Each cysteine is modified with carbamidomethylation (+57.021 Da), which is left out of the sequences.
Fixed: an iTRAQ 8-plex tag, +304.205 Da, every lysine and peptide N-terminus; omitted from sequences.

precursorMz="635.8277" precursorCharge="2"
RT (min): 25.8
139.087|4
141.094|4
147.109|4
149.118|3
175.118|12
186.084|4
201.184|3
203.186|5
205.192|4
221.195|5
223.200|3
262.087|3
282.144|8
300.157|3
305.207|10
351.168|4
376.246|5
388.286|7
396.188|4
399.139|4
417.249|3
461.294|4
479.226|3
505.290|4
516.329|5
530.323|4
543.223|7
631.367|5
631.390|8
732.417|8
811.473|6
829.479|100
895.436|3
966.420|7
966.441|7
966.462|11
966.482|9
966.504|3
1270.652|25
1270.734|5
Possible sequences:
1. AEISFEDR [90%]
Calculated monoisotopic mass: 1269.6508 Da
Precursor mass error: -7.8 ppm
Backbone bonds with an ion: 3 of 7
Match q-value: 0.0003
Stretches of unproven order: I3-D7
Marked peaks: 175.12 y1, 376.25 b1, 505.29 b2, 1270.65 prec

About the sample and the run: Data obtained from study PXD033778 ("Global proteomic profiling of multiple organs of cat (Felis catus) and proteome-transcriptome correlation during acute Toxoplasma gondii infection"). Sample: Felis catus. Sample conditions: time: 7 days post-infection. Protease: trypsin. Instrument = TripleTOF 5600.